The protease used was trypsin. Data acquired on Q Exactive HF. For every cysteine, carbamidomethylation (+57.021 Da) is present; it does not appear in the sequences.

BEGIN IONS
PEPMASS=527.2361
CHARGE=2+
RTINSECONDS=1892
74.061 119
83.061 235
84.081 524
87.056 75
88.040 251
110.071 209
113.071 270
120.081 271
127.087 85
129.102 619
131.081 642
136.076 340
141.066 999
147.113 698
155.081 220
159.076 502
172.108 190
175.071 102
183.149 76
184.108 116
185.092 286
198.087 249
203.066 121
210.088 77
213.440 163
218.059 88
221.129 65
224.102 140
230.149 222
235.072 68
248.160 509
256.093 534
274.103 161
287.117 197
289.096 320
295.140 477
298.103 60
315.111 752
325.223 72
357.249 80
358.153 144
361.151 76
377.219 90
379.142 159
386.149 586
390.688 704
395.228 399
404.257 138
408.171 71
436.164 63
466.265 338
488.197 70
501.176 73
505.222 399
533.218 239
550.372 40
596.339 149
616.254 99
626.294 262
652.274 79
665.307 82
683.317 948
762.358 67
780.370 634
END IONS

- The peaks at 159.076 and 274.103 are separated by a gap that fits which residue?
  They sit 115.027 apart, and that matches aspartate (D) (residue mass 115.027).

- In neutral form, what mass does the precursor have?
  Mass (neutral) 1052.458 Da, computed as (m/z − 1.00728) × 2.

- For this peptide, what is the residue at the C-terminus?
  K = lysine.

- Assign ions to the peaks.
  y1 +K 147.113; y2 +T 248.160; y3 +F 395.228; y4 +A 466.265; y5 +C 626.294; y6 +G 683.317; y7 +P 780.370; y7 2+ 390.688; b2 +AS 159.076; b3 +D 274.103; y1-H2O 129.102; y2-H2O 230.149; y3-H2O 377.219; y6-H2O 665.307; y7-H2O 762.358; b2-H2O 141.066; b3-H2O 256.093; a2 131.081; internal PG-CO 127.087; internal PG 155.081; internal SD-CO 175.071; internal SD 203.066; internal GC 218.059; internal GCA 289.096; internal PGC 315.111; internal CAF 379.142; internal PGCA 386.149; internal GCAF 436.164; internal PGCAF 533.218; immonium T 74.061; immonium K-NH3 84.081; immonium D 88.040; immonium F 120.081

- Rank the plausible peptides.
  {"ASDPGCAFTK": "confident"}

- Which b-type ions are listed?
  b2 and b3.

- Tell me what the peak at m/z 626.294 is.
  m/z 626.294 is assigned as y5, that is, the last 5 residues (CAFTK), charge 1+.

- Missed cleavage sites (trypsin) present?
  No missed sites.

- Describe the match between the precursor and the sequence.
  The calculated m/z comes out at 527.2371, for an error of -1.9 ppm.